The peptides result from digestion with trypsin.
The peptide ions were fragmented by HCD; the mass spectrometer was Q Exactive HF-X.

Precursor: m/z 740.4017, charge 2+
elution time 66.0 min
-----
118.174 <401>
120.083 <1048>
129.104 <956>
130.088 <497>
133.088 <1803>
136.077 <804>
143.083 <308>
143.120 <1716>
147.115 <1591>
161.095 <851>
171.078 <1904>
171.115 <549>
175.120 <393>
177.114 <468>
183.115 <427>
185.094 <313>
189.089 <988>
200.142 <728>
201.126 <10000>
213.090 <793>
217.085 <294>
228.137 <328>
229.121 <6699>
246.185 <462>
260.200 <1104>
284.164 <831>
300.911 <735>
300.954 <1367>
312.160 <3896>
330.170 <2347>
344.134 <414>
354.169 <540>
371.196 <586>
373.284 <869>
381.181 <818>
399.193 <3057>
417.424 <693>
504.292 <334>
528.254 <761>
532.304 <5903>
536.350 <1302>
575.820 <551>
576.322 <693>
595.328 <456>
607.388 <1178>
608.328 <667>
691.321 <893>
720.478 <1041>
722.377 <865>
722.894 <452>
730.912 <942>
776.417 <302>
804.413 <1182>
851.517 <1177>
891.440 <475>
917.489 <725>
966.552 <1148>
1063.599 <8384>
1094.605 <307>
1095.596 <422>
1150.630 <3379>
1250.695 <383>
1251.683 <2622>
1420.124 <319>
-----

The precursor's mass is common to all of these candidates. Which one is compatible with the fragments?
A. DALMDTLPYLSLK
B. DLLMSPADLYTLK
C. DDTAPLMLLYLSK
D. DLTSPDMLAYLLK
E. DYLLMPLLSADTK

Best fit: D

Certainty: 0.99
Fragment ions: y1-H2O (129.104); y1-NH3 (130.088); immonium Y (136.077); y1 (147.115); int. TS-CO (161.095); int. TS-H2O (171.078); int. SP (185.094); int. TS (189.089); a2 (201.126); int. PD (213.090); b2 (229.121); y2 (260.200); b3-H2O (312.160); b3 (330.170); int. PDM (344.134); y3 (373.284); b4-H2O (399.193); int. PDMLA (528.254); y9^2 (532.304); y4 (536.350); y10^2 (575.820); y10^2 iso1 (576.322); y5 (607.388); int. PDMLAY (691.321); y6 (720.478); y7 (851.517); y8 (966.552); y9 (1063.599); y10 (1150.630); y11 (1251.683)